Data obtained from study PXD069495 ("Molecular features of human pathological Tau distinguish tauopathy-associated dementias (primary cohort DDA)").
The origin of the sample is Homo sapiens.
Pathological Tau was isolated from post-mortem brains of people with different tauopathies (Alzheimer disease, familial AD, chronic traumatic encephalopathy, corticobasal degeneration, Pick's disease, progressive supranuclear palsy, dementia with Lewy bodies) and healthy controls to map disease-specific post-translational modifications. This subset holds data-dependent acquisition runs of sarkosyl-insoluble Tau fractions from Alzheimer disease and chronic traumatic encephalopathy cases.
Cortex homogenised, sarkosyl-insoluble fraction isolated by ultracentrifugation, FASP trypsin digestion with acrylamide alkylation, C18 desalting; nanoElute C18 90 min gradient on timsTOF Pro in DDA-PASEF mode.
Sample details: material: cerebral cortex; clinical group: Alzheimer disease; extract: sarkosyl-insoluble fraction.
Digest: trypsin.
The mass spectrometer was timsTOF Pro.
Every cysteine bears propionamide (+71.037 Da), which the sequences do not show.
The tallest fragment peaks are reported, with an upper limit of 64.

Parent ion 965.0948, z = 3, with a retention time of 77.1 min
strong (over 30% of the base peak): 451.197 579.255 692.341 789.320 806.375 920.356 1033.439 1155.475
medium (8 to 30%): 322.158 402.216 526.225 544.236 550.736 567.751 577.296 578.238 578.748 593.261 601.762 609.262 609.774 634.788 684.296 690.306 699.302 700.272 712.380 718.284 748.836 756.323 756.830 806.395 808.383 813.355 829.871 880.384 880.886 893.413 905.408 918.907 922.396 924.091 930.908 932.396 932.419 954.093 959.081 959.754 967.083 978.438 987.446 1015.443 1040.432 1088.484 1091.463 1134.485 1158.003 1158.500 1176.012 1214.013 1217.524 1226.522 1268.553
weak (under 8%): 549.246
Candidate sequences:
1) EAQNTCAMLTTFNEIDM(ox)SNIQEM(ox)R	99%
Modifications: oxidation on M17 and oxidation on M23
Elemental formula: C116H189N33O45S4
Theoretical neutral mass: 2892.2398 Da
Matched intensity: 70%
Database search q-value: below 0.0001
Protein: Dihydrolipoyllysine-residue succinyltransferase component of 2-oxoglutarate dehydrogenase complex, mitochondrial (DLST, P36957)
Residues: 240-263
Precursor neutral mass: 2892.263 Da
Order not fixed by the main ion series: E1-T5, M23-R24
Marked peaks: 579.255 y4+, 1155.475 y9+, 692.341 y5+, 1033.439 b9+, 806.375 y6+, 920.356 b8+, 789.320 b7+, 451.197 y3+, 1268.553 y10+, 544.236 b5+, 893.413 y7+, 880.886 y14++ iso1, 526.225 b5-H2O+, 718.284 b6+, 930.908 y15++, 1134.485 b10+, 1217.524 b11-H2O+, 690.306 y11-H2O++, 1015.443 b9-H2O+, 987.446 y16++, 578.238 y9++, 1040.432 y8+, 880.384 y14++, 756.830 y12++ iso1, 699.302 y11++, 922.396 y15-NH3++, 700.272 b6-H2O+, 322.158 y2+, 978.438 y16-H2O++, 634.788 y10++, 756.323 y12++, 959.081 p-H2O+++, 1088.484 y18++, 829.871 y13++